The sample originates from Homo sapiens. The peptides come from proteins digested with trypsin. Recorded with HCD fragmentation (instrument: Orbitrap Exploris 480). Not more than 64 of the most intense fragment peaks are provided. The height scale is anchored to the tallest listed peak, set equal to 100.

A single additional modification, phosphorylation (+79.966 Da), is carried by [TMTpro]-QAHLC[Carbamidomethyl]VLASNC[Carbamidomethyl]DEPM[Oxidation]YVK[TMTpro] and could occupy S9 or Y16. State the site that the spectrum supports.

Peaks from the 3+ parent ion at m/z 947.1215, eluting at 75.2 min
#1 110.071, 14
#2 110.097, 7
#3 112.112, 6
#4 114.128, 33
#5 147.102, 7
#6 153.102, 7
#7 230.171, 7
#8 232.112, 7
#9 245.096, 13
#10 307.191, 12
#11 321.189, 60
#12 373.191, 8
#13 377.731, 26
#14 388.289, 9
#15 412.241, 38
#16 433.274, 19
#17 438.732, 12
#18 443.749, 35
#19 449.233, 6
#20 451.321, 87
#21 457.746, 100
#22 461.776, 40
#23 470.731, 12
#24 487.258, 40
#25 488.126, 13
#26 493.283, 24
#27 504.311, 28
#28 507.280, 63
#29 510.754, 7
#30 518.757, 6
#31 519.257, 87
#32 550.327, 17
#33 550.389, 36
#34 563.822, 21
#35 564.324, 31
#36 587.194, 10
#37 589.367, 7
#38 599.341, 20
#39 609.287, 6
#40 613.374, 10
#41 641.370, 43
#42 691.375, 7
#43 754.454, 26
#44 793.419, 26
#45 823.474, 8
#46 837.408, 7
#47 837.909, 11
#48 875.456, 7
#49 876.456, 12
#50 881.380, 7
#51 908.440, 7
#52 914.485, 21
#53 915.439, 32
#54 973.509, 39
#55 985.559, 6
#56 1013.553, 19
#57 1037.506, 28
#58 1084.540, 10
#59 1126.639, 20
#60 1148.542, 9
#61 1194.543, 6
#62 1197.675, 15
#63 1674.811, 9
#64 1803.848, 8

The answer is Y16, corresponding to [TMTpro]-QAHLC[Carbamidomethyl]VLASNC[Carbamidomethyl]DEPM[Oxidation]Y[Phospho]VK[TMTpro]. Putting the modification on Y16 matches y5^2 at 519.257, y3 at 793.419 and y5 at 1037.506; putting it on S9 does not.

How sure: confident
Annotation: imm(H) 110.071; internal PM[Oxidation] 245.096; b3^2 321.189; internal LC[Carbamidomethyl]V 373.191; b4^2 377.731; b1 433.274; y4-64^2 438.732; b5-17^2 449.233; y1 451.321; b5^2 457.746; y4^2 470.731; y5-64^2 487.258; internal PM[Oxidation]Y[Phospho] 488.126; b2 504.311; b6^2 507.280; y5^2 519.257; y2 550.389; b7^2 563.822; internal PM[Oxidation]Y[Phospho]V 587.194; b8^2 599.341; a3 613.374; b3 641.370; b4 754.454; y3 793.419; b12^2 837.408; b12^2 iso1 837.909; y4-64 876.456; b5 914.485; y5-64 973.509; a6 985.559; b6 1013.553; y5 1037.506; b7 1126.639; y6-18 1148.542; b8 1197.675